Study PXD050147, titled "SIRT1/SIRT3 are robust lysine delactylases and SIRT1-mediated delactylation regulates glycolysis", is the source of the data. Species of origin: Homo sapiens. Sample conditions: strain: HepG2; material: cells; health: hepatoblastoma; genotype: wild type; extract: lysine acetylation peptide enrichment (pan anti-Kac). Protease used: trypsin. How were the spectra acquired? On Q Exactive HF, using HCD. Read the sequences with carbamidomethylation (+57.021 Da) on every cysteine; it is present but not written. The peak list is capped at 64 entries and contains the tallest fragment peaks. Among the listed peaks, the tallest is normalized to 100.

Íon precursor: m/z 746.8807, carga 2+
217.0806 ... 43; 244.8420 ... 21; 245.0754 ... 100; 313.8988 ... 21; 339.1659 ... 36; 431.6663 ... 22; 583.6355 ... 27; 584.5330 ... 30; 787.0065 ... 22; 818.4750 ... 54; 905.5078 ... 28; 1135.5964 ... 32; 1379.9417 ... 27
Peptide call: DELTESPK[Acetyl]YIQK (0.85)
PTMs: acetylation on K8
Chemical formula: C66H105N15O24
Calculated mass: 1491.7457 Da
Error: +0.8 ppm
Matched intensity: 56%
Bonds covered: 4 of 11
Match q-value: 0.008
Peaks accounted for: 217.08 is a2, 245.08 is b2, 818.48 is y6, 905.51 is y7, 1135.60 is y9